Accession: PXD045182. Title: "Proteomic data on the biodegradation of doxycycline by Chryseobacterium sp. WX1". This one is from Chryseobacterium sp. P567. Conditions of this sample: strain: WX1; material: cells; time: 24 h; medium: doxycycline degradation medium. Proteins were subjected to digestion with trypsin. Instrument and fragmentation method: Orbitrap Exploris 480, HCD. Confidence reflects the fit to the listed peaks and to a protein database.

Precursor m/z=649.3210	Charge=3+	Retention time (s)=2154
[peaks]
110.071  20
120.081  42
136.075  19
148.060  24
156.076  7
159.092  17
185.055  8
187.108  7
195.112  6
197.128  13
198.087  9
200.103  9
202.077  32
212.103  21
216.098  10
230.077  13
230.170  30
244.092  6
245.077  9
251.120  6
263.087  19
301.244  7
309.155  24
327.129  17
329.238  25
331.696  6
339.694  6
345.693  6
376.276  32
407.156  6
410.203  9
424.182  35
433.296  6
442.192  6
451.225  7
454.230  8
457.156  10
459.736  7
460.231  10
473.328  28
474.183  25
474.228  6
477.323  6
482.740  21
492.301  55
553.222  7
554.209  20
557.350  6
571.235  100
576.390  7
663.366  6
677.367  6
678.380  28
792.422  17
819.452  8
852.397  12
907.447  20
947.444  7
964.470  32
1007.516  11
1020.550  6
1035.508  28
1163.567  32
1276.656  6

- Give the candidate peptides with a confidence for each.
  [+229.1629]-VYWNDGAQIVPPNDE (99%)

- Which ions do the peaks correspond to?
  136.08 imm(Y) | 148.06 y1 | 159.09 imm(W) | 195.11 internal PP | 197.13 internal VP | 200.10 internal AQ | 212.10 internal PN | 230.08 internal ND | 230.17 cleaved tag | 244.09 internal DGA | 245.08 y2-H2O | 263.09 y2 | 301.24 a1 | 309.16 internal PPN | 327.13 internal PND | 329.24 b1 | 424.18 internal PPND | 457.16 y4-NH3 | 474.18 y4 | 492.30 b2 | 553.22 y5-H2O | 554.21 y5-NH3 | 571.24 y5 | 678.38 b3 | 792.42 b4 | 907.45 b5 | 947.44 b6-NH3 | 964.47 b6 | 1007.52 a7 | 1035.51 b7 | 1163.57 b8 | 1276.66 b9

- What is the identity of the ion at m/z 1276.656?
  Identity of m/z 1276.656: b9 - the first 9 residues (VYWNDGAQI), charge 1+.

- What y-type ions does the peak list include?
  y1, y2, y4 and y5.